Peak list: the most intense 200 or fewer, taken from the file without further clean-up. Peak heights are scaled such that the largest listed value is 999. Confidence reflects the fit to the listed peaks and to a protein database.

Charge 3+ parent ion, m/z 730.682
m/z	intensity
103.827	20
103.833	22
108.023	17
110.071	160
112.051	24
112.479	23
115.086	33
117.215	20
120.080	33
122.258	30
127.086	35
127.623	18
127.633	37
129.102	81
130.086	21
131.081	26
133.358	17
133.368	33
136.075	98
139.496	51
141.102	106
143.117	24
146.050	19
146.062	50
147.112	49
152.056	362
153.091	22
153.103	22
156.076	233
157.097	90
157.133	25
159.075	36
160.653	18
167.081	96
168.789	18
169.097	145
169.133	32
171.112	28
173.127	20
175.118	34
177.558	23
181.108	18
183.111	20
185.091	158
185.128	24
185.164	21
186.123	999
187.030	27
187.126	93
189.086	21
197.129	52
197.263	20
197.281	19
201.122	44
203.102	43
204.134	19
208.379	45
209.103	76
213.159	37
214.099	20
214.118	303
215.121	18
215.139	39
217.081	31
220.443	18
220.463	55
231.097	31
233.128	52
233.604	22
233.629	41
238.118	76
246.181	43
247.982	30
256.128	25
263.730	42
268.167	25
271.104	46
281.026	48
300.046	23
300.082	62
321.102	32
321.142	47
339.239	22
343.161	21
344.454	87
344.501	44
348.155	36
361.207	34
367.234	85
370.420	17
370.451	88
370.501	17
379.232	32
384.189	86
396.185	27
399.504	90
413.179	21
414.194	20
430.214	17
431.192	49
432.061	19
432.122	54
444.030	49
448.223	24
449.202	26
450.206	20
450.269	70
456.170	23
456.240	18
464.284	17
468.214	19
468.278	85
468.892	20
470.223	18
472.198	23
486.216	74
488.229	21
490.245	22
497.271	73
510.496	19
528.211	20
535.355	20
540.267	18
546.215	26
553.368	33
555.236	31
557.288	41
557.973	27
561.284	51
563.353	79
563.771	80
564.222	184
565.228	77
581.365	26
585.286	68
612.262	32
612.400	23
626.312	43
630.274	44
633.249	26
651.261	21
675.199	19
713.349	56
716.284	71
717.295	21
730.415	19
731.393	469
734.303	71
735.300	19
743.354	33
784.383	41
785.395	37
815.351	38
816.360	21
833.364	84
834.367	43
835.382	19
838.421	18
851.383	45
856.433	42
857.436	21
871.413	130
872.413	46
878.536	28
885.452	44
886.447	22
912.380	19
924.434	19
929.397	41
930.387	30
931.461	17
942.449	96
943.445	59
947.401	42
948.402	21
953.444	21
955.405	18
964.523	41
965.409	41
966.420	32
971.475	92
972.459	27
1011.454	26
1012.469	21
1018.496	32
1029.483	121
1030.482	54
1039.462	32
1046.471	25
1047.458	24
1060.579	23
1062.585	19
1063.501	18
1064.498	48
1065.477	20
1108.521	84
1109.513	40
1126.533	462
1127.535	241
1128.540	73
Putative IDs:
#1 NVPYSTDSTVPSASASELIDH [0.99]
Modifications: none; Formula: C93H144N24O37; Calculated mass: 2189.0124 Da; Backbone bonds with an ion: 13 of 20; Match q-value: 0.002; Measured neutral mass: 2189.024 Da; Peptide ends: one end was not made by the enzyme; Order not fixed by the main ion series: N1-V2, P3-T9
Peak identities:
| m/z | ion |
|---|---|
| 156.076 | y1 |
| 271.104 | y2 |
| 384.189 | y3 |
| 497.271 | y4 |
| 626.312 | y5 |
| 713.349 | y6 |
| 784.383 | y7 |
| 871.413 | y8 |
| 942.449 | y9 |
| 1029.483 | y10 |
| 1126.533 | y11 |
| 563.771 | y11^2+ |
| 214.118 | b2 |
| 965.409 | b9 |
| 1064.498 | b10 |
| 924.434 | y9-H2O |
| 1108.521 | y11-H2O |
| 947.401 | b9-H2O |
| 1046.471 | b10-H2O |
| 1047.458 | b10-NH3 |
| 186.123 | a2 |
| 131.081 | internal SA-CO |
| 157.097 | internal PS-CO |
| 159.075 | internal SA |
| 167.081 | internal PS-H2O |
| 169.133 | internal VP-CO |
| 173.127 | internal TV-CO |
| 183.111 | internal TV-H2O |
| 185.091 | internal PS |
| 189.086 | internal ST |
| 197.129 | internal VP |
| 201.122 | internal TV |
| 217.081 | internal TD |
| 238.118 | internal PSA-H2O |
| 256.128 | internal PSA |
| 343.161 | internal PSAS |
| 348.155 | internal PYS |
| 414.194 | internal PSASA |
| 449.202 | internal PYST |
| 651.261 | internal PYSTDS |
| 110.071 | imm(H) |
| 136.075 | imm(Y) |
| 187.126 | a2 13C |
| 215.121 | b2 13C |
| 872.413 | y8 13C |
| 943.445 | y9 13C |
| 948.402 | b9-H2O 13C |
| 966.420 | b9 13C |
| 1030.482 | y10 13C |
| 1127.535 | y11 13C |
| 1128.540 | y11 13C2 |

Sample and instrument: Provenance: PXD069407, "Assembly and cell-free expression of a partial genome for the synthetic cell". Proteins were cut into peptides with trypsin. Acquisition was done on Q Exactive.